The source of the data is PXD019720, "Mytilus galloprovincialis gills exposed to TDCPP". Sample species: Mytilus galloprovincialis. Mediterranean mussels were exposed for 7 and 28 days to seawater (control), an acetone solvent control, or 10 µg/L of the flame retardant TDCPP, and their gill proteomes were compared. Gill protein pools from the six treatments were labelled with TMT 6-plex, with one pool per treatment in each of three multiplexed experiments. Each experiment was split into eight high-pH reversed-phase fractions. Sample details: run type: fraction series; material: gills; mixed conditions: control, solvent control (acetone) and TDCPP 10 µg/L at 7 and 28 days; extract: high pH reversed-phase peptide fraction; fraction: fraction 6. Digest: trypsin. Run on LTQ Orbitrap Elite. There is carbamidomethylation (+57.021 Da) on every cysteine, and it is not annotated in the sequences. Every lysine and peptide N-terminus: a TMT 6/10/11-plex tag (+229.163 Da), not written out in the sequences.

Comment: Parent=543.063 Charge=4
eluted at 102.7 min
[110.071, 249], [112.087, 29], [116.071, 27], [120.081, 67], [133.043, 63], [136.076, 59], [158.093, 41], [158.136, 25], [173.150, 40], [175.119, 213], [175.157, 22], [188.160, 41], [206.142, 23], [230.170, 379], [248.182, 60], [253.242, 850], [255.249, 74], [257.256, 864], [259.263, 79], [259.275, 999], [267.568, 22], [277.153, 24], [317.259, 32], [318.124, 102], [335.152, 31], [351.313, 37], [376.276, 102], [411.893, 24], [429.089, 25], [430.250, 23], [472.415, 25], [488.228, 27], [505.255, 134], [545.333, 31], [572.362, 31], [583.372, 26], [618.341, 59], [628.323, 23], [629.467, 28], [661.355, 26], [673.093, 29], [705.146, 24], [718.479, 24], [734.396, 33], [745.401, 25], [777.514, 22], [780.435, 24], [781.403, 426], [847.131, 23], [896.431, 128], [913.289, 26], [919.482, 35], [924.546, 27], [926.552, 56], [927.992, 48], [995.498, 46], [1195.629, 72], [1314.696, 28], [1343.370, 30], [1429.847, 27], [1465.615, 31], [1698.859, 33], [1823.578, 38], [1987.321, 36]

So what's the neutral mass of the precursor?
2168.223 Da [(m/z − 1.00728) × 4].

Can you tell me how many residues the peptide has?
Its length is 12 residues.

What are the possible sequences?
{"KDDKVDYLGLCR": "99%"}

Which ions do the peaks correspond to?
175.119 (y1); 335.152 (y2); 505.255 (y4); 618.341 (y5); 781.403 (y6); 896.431 (y7); 995.498 (y8); 734.396 (y10 2+); 158.093 (y1-NH3); 318.124 (y2-NH3); 488.228 (y4-NH3); 572.362 (internal DKV); 112.087 (immonium R-NH3); 133.043 (immonium C(cam)); 136.076 (immonium Y); 230.170 (intact tag)

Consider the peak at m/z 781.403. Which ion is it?
Peak at m/z 781.403, assigned y6: the last 6 residues (YLGLCR), charge 1+.